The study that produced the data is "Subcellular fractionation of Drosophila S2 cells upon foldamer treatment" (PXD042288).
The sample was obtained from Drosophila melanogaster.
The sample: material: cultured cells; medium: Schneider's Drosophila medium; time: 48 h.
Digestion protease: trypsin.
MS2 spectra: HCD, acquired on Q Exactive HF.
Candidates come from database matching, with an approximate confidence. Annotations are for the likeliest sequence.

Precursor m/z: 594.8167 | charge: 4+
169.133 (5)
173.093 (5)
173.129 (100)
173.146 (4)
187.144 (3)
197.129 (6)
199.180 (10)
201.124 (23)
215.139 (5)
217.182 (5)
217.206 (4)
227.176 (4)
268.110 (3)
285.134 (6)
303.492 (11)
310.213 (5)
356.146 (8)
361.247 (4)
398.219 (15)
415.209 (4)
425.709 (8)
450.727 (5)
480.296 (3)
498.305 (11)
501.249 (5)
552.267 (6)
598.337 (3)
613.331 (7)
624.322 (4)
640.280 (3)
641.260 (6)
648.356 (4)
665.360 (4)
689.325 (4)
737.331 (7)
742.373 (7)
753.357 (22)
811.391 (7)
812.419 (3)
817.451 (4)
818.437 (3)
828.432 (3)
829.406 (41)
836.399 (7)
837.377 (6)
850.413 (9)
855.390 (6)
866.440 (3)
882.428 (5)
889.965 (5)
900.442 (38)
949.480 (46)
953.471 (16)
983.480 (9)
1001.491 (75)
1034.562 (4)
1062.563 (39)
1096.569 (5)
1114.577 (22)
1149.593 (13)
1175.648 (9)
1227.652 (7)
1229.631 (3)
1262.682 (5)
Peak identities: y3 = 361.247; y4 = 498.305; y5 = 613.331; y6 = 742.373; y7 = 829.406; y7 2+ = 415.209; y8 = 900.442; y8 2+ = 450.727; y9 = 1001.491; y9 2+ = 501.249; y10 = 1114.577; y11 = 1227.652; y16 2+ = 889.965; b2 = 201.124; b5 = 598.337; b8 = 953.471; b10 = 1149.593; b11 = 1262.682; y4-H2O = 480.296; y7-H2O = 811.391; y8-H2O = 882.428; y9-H2O = 983.480; y10-H2O = 1096.569; y17-H2O 2+ = 949.480; a2 = 173.129; int. PV-CO = 169.133; int. TA = 173.093; int. IT-CO = 187.144; int. PV = 197.129; int. LI-CO = 199.180; int. IT = 215.139; int. LI = 227.176; int. FH = 285.134; int. PVL = 310.213; int. PEE = 356.146; int. IFH = 398.219; int. PEEPV = 552.267
Candidate sequences:
1) SLIFHPEEPVLITASEDHTLK	0.99
Mods: none | Monoisotopic mass: 2375.2373 Da | Error: +0.2 ppm | Share of listed intensity explained: 74% | Backbone bonds with an ion: 12 of 20 | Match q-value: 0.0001 | Organism: Drosophila melanogaster | Observed mass: 2375.238 Da